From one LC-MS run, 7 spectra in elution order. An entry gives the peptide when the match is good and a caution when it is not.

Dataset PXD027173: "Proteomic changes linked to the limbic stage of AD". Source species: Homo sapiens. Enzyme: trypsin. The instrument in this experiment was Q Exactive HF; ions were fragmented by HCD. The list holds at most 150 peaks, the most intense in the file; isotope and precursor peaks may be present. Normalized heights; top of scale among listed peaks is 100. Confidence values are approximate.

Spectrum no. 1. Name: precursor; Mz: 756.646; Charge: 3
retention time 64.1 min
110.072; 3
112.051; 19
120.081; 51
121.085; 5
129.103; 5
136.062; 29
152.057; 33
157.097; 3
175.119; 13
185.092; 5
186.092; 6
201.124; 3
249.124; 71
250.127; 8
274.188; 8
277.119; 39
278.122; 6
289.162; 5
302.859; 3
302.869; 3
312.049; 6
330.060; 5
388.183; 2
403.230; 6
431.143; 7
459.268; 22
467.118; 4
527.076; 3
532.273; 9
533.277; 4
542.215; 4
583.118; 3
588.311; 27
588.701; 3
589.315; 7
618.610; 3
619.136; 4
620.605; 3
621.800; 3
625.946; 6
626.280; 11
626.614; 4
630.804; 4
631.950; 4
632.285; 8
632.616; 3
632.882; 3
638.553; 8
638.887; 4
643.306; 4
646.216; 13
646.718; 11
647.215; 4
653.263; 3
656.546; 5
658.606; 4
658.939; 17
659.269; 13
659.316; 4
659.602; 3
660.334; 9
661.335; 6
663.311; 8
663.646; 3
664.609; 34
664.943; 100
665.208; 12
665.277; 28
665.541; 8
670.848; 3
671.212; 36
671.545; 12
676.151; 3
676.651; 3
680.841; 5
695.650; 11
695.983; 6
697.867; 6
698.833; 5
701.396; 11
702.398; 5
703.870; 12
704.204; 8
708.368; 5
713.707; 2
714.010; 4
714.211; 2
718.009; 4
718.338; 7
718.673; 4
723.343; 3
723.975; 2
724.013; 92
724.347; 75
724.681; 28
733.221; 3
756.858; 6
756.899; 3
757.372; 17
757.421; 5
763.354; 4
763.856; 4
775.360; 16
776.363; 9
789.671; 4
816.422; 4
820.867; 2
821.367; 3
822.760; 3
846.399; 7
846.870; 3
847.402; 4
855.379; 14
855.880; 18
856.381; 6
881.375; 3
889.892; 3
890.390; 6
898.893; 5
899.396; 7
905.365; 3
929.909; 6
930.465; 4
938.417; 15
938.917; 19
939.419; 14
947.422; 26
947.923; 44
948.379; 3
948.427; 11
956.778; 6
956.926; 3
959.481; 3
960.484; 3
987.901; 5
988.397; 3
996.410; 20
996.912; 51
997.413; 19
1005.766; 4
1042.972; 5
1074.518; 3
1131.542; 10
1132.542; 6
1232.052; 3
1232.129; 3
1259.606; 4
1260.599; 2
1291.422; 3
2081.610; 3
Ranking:
1) FEPSS(ph)DEHQGGSNDIEGINR - probable
Matched peaks: y1 (175.119), y2 (289.162), y4 (459.268), y5 (588.311), y6 (701.396), y7 (816.422), y8 (930.465), y10 (1074.518), y11 (1131.542), y12 (1259.606), y13++ (698.833), y14++ (763.354), y15++ (820.867), y18++ (996.410), y18+++ (664.609), b2 (277.119), y16-H3PO4++ (855.379), y17-H3PO4++ (898.893), y18-H3PO4++ (947.422), y18-NH3++ (987.901), b10-H2O++ (588.701), a2 (249.124), internal PSS(ph)D (467.118), internal PSS(ph)DEH (733.221), imm. H (110.072), imm. F (120.081), imm. F M+1 (121.085), a2 M+1 (250.127), b2 M+1 (278.122), y5 M+1 (589.315), y6 M+1 (702.398), y14++ M+1 (763.856), y15++ M+1 (821.367), y16-H3PO4++ M+1 (855.880), y16-H3PO4++ M+2 (856.381), y17-H3PO4++ M+1 (899.396), y18-H3PO4++ M+1 (947.923), y18-H3PO4++ M+2 (948.427), y18-NH3++ M+1 (988.397), y11 M+1 (1132.542), y12 M+1 (1260.599)

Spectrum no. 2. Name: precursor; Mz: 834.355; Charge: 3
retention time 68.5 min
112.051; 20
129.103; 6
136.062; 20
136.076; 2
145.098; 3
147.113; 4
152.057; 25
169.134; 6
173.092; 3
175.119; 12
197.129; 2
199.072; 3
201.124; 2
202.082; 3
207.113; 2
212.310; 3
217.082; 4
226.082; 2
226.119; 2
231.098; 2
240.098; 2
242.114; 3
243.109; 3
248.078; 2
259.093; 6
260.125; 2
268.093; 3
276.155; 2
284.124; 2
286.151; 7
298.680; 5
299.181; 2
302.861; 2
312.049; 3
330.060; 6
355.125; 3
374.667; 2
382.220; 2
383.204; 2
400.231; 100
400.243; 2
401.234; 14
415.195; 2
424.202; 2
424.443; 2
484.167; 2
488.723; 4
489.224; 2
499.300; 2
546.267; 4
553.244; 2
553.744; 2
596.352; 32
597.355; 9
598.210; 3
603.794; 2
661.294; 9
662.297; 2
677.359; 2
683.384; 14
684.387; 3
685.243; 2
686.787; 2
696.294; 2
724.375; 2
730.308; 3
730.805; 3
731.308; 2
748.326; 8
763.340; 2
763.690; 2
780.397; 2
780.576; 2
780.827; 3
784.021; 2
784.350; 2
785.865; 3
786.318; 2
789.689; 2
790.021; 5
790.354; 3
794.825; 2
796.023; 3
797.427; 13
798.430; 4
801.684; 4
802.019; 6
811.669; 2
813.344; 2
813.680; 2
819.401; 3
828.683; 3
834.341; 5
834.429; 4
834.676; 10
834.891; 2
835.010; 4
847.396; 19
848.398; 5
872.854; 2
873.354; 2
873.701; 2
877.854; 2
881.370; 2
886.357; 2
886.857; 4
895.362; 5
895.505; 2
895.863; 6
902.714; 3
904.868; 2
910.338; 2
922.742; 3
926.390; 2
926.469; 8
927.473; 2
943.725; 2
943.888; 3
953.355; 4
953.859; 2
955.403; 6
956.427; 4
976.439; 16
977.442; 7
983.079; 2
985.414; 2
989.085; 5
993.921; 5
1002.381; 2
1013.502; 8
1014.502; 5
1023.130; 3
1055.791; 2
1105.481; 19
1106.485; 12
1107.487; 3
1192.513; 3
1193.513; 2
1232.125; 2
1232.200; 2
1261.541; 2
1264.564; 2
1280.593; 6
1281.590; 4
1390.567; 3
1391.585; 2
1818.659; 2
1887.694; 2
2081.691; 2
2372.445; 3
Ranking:
1) REPYDSVEESS(ph)ESENSPVPQR - probable
Matched peaks: y1 (175.119), y3 (400.231), y4 (499.300), y5 (596.352), y5++ (298.680), y6 (683.384), y7 (797.427), y8 (926.469), y9 (1013.502), b2 (286.151), b3 (383.204), b4 (546.267), b5 (661.294), b6 (748.326), b6++ (374.667), b7 (847.396), b7++ (424.202), b8 (976.439), b8++ (488.723), b9 (1105.481), b9++ (553.244), b10 (1192.513), b15 (1818.659), b16++ (953.355), y3-H2O (382.220), y7-NH3 (780.397), b7-H2O++ (415.195), b11-H3PO4 (1261.541), b12-H3PO4 (1390.567), b16-H2O (1887.694), a7 (819.401), p-NH3+++ (828.683), internal PV-CO (169.134), internal PV (197.129), internal ES-H2O (199.072), internal NS (202.082), internal ES (217.082), internal PQ (226.119), internal EE-CO (231.098), internal EE (259.093), imm. Y (136.076), y5++ M+1 (299.181), y3 M+1 (401.234), b8++ M+1 (489.224), b9++ M+1 (553.744), y5 M+1 (597.355), b5 M+1 (662.297), y6 M+1 (684.387), y7 M+1 (798.430), b7 M+1 (848.398), y8 M+1 (927.473), b16++ M+1 (953.859), b8 M+1 (977.442), y9 M+1 (1014.502), b9 M+1 (1106.485), b9 M+2 (1107.487), b10 M+1 (1193.513)

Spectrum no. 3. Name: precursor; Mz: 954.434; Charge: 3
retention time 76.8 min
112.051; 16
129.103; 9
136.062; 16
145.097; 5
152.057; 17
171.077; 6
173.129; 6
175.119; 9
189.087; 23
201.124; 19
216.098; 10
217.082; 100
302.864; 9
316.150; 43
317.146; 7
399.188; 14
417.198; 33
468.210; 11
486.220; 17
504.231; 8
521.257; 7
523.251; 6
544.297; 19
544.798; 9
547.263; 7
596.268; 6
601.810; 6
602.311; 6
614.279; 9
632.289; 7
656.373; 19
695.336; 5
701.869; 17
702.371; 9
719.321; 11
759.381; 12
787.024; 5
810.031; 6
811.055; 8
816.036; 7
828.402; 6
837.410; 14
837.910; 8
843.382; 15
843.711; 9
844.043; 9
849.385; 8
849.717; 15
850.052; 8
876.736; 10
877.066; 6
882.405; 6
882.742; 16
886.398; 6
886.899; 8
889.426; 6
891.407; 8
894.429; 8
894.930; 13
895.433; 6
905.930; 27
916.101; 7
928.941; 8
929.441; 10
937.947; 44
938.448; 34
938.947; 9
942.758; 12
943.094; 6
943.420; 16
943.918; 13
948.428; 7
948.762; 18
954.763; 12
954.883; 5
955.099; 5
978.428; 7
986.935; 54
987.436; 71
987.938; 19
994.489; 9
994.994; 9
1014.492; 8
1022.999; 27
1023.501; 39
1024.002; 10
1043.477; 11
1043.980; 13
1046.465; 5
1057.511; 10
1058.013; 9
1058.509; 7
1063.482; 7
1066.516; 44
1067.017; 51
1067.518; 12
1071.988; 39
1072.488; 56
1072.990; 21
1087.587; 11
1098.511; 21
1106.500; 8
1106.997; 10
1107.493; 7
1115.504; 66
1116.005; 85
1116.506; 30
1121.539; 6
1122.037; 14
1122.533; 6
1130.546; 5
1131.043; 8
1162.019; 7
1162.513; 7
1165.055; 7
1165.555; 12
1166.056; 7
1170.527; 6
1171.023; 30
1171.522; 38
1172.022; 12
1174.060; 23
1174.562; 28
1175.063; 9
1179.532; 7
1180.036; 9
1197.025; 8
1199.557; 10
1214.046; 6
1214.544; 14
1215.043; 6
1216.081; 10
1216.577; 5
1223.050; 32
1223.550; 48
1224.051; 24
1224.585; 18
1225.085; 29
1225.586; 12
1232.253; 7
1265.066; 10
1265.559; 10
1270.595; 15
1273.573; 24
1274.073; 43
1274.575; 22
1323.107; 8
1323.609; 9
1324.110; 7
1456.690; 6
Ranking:
1) SEVTSQSGLSNS(ph)SDSLDSSTRPPSVTR - uncertain
2) SEVTSQSGLSNSS(ph)DSLDSSTRPPSVTR - uncertain
Matched peaks, taking the likeliest candidate: y1 (175.119), y6 (656.373), y10 (1087.587), y10++ (544.297), y11++ (601.810), y13++ (701.869), y14++ (759.381), y16++ (886.398), y17++ (943.420), y18++ (986.935), y19++ (1043.477), y20++ (1071.988), y21++ (1115.504), y22++ (1179.532), y23++ (1223.050), y24++ (1273.573), y24+++ (849.385), y25++ (1323.107), y25+++ (882.405), b2 (217.082), b3 (316.150), b4 (417.198), b5 (504.231), b6 (632.289), b7 (719.321), b9 (889.426), y16-H3PO4++ (837.410), y17-H3PO4++ (894.429), y18-H3PO4++ (937.947), y18-NH3++ (978.428), y19-H3PO4++ (994.489), y20-H3PO4++ (1022.999), y20-NH3++ (1063.482), y21-H3PO4++ (1066.516), y21-H2O++ (1106.500), y22-H3PO4++ (1130.546), y22-H2O++ (1170.527), y22-NH3++ (1171.023), y23-H3PO4++ (1174.060), y23-H2O++ (1214.046), y23-NH3++ (1214.544), y24-H3PO4++ (1224.585), y24-NH3++ (1265.066), b4-H2O (399.188), b5-H2O (486.220), b6-H2O (614.279), b11-H2O (1072.488), a2 (189.087), p-H2O+++ (948.428), p-NH3+++ (948.762), internal VT-CO (173.129), internal VT (201.124), internal SQ (216.098), internal TSQ (317.146), y10++ M+1 (544.798), y11++ M+1 (602.311), y13++ M+1 (702.371), y16-H3PO4++ M+1 (837.910), y24+++ M+1 (849.717), y24+++ M+2 (850.052), y25+++ M+1 (882.742), y16++ M+1 (886.899), y17-H3PO4++ M+1 (894.930), y17-H3PO4++ M+2 (895.433), y18-H3PO4++ M+1 (938.448), y18-H3PO4++ M+2 (938.947), y17++ M+1 (943.918), y18++ M+1 (987.436), y18++ M+2 (987.938), y19-H3PO4++ M+1 (994.994), y20-H3PO4++ M+1 (1023.501), y20-H3PO4++ M+2 (1024.002), y19++ M+1 (1043.980), y21-H3PO4++ M+1 (1067.017), y21-H3PO4++ M+2 (1067.518), y21-H2O++ M+1 (1106.997), y21-H2O++ M+2 (1107.493), y21++ M+1 (1116.005), y21++ M+2 (1116.506), y22-H3PO4++ M+1 (1131.043), y22-NH3++ M+1 (1171.522), y22-NH3++ M+2 (1172.022), y23-H3PO4++ M+1 (1174.562), y23-H3PO4++ M+2 (1175.063), y22++ M+1 (1180.036), y23-NH3++ M+1 (1215.043), y23++ M+1 (1223.550), y23++ M+2 (1224.051), y24-H3PO4++ M+1 (1225.085), y24-H3PO4++ M+2 (1225.586), y24-NH3++ M+1 (1265.559), y24++ M+1 (1274.073), y24++ M+2 (1274.575), y25++ M+1 (1323.609), y25++ M+2 (1324.110)

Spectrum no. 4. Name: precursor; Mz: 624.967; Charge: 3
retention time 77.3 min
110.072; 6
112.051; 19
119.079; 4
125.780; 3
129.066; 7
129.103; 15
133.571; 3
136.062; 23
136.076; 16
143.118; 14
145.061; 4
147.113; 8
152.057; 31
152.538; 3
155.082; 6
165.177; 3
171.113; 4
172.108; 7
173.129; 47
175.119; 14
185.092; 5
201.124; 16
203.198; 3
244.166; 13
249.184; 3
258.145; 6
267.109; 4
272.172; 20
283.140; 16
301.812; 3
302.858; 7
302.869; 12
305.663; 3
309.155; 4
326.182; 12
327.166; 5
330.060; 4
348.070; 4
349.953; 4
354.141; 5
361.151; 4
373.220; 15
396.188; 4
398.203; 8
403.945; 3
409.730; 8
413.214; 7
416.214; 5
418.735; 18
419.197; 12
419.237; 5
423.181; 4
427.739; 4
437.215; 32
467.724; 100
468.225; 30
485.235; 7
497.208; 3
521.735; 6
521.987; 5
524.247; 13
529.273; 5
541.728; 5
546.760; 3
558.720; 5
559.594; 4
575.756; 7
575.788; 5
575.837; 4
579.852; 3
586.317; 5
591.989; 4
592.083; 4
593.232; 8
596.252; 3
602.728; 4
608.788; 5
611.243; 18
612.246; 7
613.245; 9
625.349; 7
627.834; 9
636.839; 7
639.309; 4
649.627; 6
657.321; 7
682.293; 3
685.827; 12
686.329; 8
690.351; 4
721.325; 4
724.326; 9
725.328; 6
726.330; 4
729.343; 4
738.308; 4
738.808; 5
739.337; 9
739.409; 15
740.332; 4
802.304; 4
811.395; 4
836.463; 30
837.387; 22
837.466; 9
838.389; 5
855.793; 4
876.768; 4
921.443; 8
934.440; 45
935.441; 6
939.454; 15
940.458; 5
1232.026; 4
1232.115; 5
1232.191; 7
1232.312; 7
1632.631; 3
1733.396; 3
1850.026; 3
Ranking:
1) SLGSASPGPGQPPLSS(ph)PTR - favoured
2) SLGSASPGPGQPPLS(ph)SPTR - outside chance
Matched peaks, taking the likeliest candidate: y1 (175.119), y3 (373.220), y7 (837.387), y7++ (419.197), y8 (934.440), y8++ (467.724), y11++ (608.788), y13++ (685.827), y14++ (729.343), b2 (201.124), b3 (258.145), b5 (416.214), b8 (657.321), b10 (811.395), b11 (939.454), y5-H3PO4 (529.273), y7-H3PO4 (739.409), y8-H3PO4 (836.463), y8-H3PO4++ (418.735), y13-H3PO4++ (636.839), b4-H2O (327.166), b5-H2O (398.203), b6-H2O (485.235), b8-H2O (639.309), b11-H2O (921.443), a2 (173.129), internal LG-CO (143.118), internal GS (145.061), internal PG (155.082), internal LG (171.113), internal SP (185.092), internal PGQ (283.140), internal PGPG (309.155), internal PGPGQ (437.215), y8-H3PO4++ M+1 (419.237), y8++ M+1 (468.225), y13++ M+1 (686.329), y8-H3PO4 M+1 (837.466), y7 M+1 (838.389), y8 M+1 (935.441), b11 M+1 (940.458)

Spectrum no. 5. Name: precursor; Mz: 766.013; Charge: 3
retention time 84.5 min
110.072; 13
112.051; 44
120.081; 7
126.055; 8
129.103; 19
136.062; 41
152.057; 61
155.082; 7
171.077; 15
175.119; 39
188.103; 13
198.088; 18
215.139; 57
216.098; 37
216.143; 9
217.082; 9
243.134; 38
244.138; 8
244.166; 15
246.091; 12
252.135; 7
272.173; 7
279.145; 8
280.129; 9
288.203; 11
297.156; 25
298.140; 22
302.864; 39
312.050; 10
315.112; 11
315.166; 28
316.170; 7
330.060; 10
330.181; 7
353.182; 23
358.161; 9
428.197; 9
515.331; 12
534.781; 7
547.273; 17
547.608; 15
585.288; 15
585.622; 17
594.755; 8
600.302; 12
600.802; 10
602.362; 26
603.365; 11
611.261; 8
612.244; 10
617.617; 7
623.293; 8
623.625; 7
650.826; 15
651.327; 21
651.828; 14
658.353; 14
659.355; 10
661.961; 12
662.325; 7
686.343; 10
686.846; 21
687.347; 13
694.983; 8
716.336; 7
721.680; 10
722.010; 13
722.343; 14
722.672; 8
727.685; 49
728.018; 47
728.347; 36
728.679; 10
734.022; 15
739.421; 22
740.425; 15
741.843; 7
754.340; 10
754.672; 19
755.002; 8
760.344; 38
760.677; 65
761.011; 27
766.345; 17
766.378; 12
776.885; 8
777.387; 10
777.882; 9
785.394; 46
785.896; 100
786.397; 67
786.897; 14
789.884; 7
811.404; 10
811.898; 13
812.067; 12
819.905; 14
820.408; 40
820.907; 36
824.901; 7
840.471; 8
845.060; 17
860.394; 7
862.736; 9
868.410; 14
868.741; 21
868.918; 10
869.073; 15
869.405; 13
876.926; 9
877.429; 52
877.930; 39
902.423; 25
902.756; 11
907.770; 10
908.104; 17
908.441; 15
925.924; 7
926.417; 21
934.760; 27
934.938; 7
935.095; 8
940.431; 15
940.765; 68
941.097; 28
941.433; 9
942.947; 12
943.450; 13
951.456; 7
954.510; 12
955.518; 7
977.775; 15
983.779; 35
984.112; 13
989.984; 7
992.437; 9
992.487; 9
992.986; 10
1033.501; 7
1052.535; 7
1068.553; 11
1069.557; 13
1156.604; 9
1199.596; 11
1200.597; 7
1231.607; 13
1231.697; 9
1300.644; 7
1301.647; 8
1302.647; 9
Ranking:
1) QSVMNS(ph)PTATMNNTHSNILR - secure
Matched peaks: y1 (175.119), y2 (288.203), y4 (515.331), y5 (602.362), y6 (739.421), y7 (840.471), y8 (954.510), y9 (1068.553), y9++ (534.781), y10 (1199.596), y10++ (600.302), y11 (1300.644), y11++ (650.826), y12++ (686.343), y14++ (785.394), y16++ (925.924), b2 (216.098), b3 (315.166), y14-NH3++ (776.885), y15-H3PO4++ (819.905), y16-H3PO4++ (876.926), b2-H2O (198.088), b3-H2O (297.156), b3-NH3 (298.140), b4-H2O (428.197), a2 (188.103), p-NH3+++ (760.344), imm. H (110.072), b3 M+1 (316.170), y10++ M+1 (600.802), y5 M+1 (603.365), y11++ M+1 (651.327), y11++ M+2 (651.828), y6 M+1 (740.425), p-NH3+++ M+1 (760.677), p-NH3+++ M+2 (761.011), y14-NH3++ M+1 (777.387), y14-NH3++ M+2 (777.882), y8 M+1 (955.518), y9 M+1 (1069.557), y10 M+1 (1200.597), y11 M+1 (1301.647), y11 M+2 (1302.647)

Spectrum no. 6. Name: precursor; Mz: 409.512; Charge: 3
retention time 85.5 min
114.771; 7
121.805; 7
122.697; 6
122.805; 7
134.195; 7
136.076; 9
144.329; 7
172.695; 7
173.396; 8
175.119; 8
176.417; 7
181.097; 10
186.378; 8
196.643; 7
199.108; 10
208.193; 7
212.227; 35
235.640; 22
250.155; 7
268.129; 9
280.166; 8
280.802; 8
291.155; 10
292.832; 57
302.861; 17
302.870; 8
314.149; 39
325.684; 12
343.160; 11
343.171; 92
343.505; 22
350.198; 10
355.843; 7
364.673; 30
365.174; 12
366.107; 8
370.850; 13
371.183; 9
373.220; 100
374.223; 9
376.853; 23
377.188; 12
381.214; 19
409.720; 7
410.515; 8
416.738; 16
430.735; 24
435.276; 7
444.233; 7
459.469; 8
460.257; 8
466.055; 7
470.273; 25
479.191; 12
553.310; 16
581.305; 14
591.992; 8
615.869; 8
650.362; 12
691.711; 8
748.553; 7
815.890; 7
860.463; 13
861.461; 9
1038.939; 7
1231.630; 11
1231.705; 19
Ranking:
1) T(ph)PSLPT(ph)PPTR - uncertain
2) TPS(ph)LPT(ph)PPTR - outside chance
Matched peaks, taking the likeliest candidate: y1 (175.119), y3 (373.220), y4 (470.273), y4++ (235.640), b3 (366.107), b4 (479.191), y5-H3PO4 (553.310), y6-H3PO4 (650.362), y6-H3PO4++ (325.684), b2-H3PO4 (181.097), b3-H3PO4 (268.129), b4-H3PO4 (381.214), p-H3PO4+++ (376.853), y3 M+1 (374.223), p-H3PO4+++ M+1 (377.188)

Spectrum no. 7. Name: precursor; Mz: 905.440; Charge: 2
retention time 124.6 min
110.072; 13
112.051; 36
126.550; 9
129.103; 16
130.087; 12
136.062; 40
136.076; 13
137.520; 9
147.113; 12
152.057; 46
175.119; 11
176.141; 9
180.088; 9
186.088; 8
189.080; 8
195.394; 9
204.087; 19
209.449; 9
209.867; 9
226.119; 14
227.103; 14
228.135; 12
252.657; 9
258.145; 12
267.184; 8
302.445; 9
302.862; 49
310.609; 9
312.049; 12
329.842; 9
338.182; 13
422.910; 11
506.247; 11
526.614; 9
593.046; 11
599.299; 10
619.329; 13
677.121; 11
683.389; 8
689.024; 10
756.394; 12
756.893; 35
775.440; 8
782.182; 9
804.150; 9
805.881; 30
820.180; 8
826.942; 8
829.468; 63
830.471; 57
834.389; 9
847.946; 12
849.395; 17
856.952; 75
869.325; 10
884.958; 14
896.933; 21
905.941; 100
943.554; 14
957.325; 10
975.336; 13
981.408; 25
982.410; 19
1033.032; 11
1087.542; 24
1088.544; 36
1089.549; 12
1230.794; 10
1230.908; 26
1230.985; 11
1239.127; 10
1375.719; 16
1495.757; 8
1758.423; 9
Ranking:
1) LSHS(ph)DTFIPLLTEEK - favoured
2) LSHSDT(ph)FIPLLTEEK - outside chance
Matched peaks, taking the likeliest candidate: y1 (147.113), y4 (506.247), y5 (619.329), y7 (829.468), b3 (338.182), b8 (981.408), y1-H2O (129.103), y1-NH3 (130.087), y2-H2O (258.145), y13-H3PO4++ (756.394), p-NH3++ (896.933), imm. H (110.072), y7 M+1 (830.471), b8 M+1 (982.410)